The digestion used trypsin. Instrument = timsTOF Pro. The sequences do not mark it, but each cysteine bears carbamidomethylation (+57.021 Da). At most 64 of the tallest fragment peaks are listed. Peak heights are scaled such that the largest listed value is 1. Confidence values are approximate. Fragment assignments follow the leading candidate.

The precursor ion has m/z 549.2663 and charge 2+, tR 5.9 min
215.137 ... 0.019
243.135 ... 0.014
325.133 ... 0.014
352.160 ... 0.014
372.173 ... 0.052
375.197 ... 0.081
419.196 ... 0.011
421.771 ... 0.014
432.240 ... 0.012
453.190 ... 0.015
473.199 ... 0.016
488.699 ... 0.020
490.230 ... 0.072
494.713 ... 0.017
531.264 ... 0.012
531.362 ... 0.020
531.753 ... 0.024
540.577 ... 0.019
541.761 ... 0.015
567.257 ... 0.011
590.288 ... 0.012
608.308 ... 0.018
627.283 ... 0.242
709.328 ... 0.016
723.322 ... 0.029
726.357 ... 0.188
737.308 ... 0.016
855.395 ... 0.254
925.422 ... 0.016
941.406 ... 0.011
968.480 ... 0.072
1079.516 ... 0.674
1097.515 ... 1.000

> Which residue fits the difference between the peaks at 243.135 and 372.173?
A gap of 129.038 fits glutamate (E), residue mass 129.043.

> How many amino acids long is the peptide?
Number of residues: 9.

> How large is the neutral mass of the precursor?
1096.518 Da, where the mass equals 2 times (m/z − 1.00728).

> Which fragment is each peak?
y3 +AER at 375.197; y4 +D at 490.230; y5 +H at 627.283; y6 +V at 726.357; y7 +E at 855.395; y8 +L at 968.480; b2 +EL at 243.135; b3 +E at 372.173; b5 +VH at 608.308; b6 +D at 723.322; y4-NH3 at 473.199; y6-NH3 at 709.328; y7-H2O^2 at 419.196; b5-H2O at 590.288; a2 at 215.137; precursor at 1097.515; int(VHD) at 352.160

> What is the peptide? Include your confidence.
ELEVHDAER, almost certain, 99%

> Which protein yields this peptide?
Uncharacterized protein (L917_07008, W2LCP9), residues 1476 to 1484; number of other genes with the same peptide: 4.